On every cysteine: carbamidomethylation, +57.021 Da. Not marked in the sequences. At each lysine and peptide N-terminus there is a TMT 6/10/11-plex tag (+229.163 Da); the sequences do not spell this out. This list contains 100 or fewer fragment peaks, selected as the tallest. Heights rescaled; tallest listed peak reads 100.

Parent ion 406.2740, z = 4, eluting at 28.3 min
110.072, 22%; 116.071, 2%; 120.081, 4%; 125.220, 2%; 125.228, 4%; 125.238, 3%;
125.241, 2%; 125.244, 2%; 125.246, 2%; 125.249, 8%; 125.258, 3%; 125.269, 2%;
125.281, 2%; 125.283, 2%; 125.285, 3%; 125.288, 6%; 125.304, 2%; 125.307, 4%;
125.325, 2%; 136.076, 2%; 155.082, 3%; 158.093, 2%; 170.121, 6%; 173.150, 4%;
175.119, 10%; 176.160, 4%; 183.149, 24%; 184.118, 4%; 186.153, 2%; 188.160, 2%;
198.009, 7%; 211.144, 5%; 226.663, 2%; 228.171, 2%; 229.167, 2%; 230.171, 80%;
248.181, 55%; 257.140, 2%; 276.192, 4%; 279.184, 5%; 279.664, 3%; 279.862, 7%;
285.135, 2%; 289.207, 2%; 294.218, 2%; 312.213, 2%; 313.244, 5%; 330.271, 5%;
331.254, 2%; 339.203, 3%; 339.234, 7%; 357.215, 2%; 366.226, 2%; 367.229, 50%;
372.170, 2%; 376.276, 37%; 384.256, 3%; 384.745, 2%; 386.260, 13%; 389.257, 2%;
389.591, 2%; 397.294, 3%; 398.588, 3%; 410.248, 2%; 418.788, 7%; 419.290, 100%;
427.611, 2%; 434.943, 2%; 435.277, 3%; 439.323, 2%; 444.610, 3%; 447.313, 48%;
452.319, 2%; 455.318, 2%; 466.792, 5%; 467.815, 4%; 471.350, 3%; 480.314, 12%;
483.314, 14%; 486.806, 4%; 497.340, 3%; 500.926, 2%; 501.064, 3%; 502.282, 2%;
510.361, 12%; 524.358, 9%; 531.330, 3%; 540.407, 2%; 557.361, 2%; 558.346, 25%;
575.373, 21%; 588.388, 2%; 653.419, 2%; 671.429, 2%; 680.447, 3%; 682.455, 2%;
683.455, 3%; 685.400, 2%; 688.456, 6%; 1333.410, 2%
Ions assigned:
110.072 imm H
183.149 PL-CO internal
184.118 b1(2+)
211.144 PL internal
230.171 cleaved tag
279.862 b3(3+)
312.213 b4(3+)
339.203 PLQ internal
339.234 a1
367.229 b1
376.276 y1
384.745 y5-NH3(2+)
419.290 b3(2+)
447.313 y2
452.319 a2
455.318 KP internal
467.815 b4(2+)
471.350 LK internal
480.314 b2
524.358 b5(2+)
557.361 y3-H2O
558.346 y3-NH3
575.373 y3
588.388 b6(2+)
671.429 y4-NH3
688.456 y4
Sequence: HLKPLQAK
Estimated probability: 99%
Precursor mass error: +1.3 ppm
Explained intensity: 61%
Cleavages seen: 7 of 7
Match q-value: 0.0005
Source protein: Acyl-coenzyme A oxidase (ACOX1, A0A8C5AR38)
Position in protein: 640-647
Neutral mass: 1621.067 Da
Residues the ladder does not order: none

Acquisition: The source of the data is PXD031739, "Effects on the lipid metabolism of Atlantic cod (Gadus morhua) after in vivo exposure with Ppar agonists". The sample is from Gadus morhua. Proteins were subjected to digestion with trypsin. The peptide ions were fragmented by HCD; the mass spectrometer was Q Exactive.